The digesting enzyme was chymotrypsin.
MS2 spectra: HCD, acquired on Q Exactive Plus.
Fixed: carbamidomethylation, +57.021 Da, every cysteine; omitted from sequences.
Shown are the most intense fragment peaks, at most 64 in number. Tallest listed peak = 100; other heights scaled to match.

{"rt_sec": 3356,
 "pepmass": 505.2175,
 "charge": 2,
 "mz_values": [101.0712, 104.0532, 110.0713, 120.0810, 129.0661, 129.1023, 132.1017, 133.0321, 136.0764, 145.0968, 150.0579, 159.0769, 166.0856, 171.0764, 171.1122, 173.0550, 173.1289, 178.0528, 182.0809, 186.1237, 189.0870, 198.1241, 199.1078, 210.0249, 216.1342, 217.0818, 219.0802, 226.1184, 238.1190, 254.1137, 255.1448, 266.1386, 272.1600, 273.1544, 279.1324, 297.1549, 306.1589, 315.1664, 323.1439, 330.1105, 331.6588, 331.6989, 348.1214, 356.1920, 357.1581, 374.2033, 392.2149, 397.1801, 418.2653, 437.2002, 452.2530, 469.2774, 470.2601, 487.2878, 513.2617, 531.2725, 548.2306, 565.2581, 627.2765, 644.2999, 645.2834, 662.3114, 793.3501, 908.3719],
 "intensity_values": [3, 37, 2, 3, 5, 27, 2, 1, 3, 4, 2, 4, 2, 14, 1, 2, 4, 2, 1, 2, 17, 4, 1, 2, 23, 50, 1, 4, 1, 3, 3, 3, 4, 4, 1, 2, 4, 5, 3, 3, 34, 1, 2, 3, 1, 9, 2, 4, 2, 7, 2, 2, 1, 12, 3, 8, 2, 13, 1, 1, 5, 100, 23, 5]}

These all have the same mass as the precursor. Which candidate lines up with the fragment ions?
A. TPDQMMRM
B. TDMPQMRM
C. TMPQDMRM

Pick B, TDMPQMRM.

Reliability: confident
Identified fragments:
  662.3114 y5
  217.0818 b2
  104.0532 imm M
  331.6588 y5++
  793.3501 y6
  189.0870 a2
  565.2581 y4
  437.2002 y3
  908.3719 y7
  645.2834 y5-NH3
  198.1241 int PQ-CO
  306.1589 y2
  226.1184 int PQ
  397.1801 y6++
  513.2617 int PQMR
  323.1439 y5-NH3++
  330.1105 b3-H2O
  101.0712 imm Q
  548.2306 y4-NH3
  348.1214 b3
  150.0579 y1
  357.1581 int MPQ